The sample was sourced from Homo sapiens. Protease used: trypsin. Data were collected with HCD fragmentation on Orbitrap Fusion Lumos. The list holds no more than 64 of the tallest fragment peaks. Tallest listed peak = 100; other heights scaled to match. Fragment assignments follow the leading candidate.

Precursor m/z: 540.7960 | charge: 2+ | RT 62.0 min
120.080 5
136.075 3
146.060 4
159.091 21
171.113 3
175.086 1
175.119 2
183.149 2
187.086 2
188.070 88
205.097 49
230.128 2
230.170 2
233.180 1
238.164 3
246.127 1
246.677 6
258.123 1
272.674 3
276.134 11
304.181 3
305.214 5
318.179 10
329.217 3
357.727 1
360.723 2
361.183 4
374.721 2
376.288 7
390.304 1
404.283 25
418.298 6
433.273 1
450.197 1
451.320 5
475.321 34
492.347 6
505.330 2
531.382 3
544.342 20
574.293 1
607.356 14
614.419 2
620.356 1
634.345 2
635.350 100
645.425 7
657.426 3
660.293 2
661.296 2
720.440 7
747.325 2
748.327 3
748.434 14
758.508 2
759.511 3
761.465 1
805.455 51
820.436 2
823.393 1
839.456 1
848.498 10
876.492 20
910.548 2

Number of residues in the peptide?
It contains 7 residues.

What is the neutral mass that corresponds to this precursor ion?
1079.577 Da [(m/z − 1.00728) × 2].

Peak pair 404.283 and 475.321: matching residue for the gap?
It works out to 71.038, which fits alanine (A) (residue mass 71.037).

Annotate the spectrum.
205.097 → y1
276.134 → y2
404.283 → b1
475.321 → b2
635.350 → b3
748.434 → b4
805.455 → b5
876.492 → b6
187.086 → y1-18
258.123 → y2-18
376.288 → a1
607.356 → a3
720.440 → a4
848.498 → a6
171.113 → int. IG
159.091 → immonium W
305.214 → tag ion

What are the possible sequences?
(+304.21)-VAC(+57.02)IGAW [very high]

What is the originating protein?
Large ribosomal subunit protein uL3 (RPL3, P39023), residues 251 to 257 (other genes whose proteins hold it: 1).

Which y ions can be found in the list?
y1 and y2.